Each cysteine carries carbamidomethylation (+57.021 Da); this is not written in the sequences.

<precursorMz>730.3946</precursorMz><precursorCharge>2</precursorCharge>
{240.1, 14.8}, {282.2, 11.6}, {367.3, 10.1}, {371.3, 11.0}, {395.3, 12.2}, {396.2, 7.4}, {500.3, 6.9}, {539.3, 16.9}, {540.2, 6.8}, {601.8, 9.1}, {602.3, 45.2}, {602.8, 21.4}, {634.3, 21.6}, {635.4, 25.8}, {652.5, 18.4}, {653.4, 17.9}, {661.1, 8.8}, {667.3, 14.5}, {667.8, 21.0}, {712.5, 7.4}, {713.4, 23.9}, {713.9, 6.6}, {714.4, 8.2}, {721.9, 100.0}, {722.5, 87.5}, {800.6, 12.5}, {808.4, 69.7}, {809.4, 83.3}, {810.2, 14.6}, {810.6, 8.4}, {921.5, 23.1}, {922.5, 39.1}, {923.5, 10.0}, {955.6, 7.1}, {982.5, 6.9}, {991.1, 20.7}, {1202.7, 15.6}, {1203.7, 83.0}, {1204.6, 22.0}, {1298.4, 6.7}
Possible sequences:
  EKPAIIPSFNTSR: 90%
Chemical formula: C65H106N18O20
Theoretical neutral mass: 1458.7831 Da
Share of listed intensity explained: 38%
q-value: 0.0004
Measured neutral mass: 1458.775 Da
Matched peaks: 721.9 -> prec-H2O²⁺ | 808.4 -> y7 | 602.3 -> y11²⁺ | 635.4 -> b6-NH3 | 921.5 -> y8 | 634.3 -> b6-H2O or b12-H2O²⁺ | 652.5 -> b6 | 539.3 -> b5 | 1202.7 -> y11 | 240.1 -> b2-H2O | 955.6 -> a9 | 540.2 -> b5 13C

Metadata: Sample origin: Prymnesium parvum. Conditions of this sample: strain: 12B1; material: lyophilized cell pellet; extract: tryptic peptides (urea/SDS lysate). Digestion: trypsin. The measurements used Orbitrap Fusion as the mass spectrometer and CID for fragmentation. The fragment scans are low resolution (about ±0.5 m/z).